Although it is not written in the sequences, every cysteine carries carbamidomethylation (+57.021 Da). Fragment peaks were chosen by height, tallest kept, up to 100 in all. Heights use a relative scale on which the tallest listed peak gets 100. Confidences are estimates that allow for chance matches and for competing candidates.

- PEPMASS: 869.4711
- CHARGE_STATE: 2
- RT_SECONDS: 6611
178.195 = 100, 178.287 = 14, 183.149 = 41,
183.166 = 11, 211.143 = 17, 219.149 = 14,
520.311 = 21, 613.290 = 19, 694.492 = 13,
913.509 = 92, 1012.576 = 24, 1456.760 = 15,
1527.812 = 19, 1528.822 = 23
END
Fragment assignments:
* 913.509 = y9
* 1012.576 = y10
* 1456.760 = y14
* 211.143 = b2
* 183.149 = a2
Suggested sequence: PIASDEIVPGDIVSIGR
Certainty: fairly confident, 90%
Monoisotopic mass: 1736.9309 Da | Share of listed intensity explained: 45% | Cleavages seen: 4 of 16 | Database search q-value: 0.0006 | Measured neutral mass: 1736.928 Da | Stretches of unproven order: P1-I2, S4-I7, P9-R17

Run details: In terms of species, the sample is from Homo sapiens. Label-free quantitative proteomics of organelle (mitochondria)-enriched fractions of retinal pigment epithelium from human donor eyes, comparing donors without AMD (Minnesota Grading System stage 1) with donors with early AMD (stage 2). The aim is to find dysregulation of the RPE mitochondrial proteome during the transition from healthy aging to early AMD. Recorded for this sample: material: retinal pigment epithelium, organelle-enriched fraction; clinical group: no AMD (Minnesota Grading System stage 1). The proteins underwent trypsin digestion. MS instrument: Orbitrap Fusion Lumos.